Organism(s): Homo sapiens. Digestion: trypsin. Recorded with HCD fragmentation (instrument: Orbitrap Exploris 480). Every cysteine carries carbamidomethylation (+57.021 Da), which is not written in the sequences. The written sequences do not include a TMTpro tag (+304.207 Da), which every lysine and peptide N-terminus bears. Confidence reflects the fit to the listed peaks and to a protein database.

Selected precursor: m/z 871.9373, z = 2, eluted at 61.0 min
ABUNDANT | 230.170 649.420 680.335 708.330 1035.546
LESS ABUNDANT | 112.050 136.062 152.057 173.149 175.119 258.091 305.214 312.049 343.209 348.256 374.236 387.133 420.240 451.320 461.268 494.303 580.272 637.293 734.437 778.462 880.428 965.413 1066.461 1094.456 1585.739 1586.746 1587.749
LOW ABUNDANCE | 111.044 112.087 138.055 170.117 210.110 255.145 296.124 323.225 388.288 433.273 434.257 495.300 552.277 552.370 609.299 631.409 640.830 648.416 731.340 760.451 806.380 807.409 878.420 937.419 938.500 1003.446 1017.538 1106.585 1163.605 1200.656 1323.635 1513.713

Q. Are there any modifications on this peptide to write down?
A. No, none to report.

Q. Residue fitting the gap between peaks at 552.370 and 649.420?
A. For a gap of 97.050, the match is proline (P), with residue mass 97.053.

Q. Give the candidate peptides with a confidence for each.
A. DCGAPCEPTK
Reliability: secure, 99%

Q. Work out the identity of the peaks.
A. y1 451.320; y2 552.370; y3 649.420; y4 778.462; y5 938.500; y6 1035.546; y7 1106.585; y8 1163.605; y9 1323.635; b1 420.240; b2 580.272; b3 637.293; b4 708.330; b6 965.413; b7 1094.456; y3-H2O 631.409; y4-H2O 760.451; y6-H2O 1017.538; a2 552.277; a3 609.299; a4 680.335; a6 937.419; a7 1066.461; internal PC 258.091; internal PCE 387.133; whole tag 305.214

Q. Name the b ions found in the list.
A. b1, b2, b3, b4, b6 and b7.

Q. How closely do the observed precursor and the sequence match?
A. Error in ppm: -1.4 (calculated m/z 871.9385).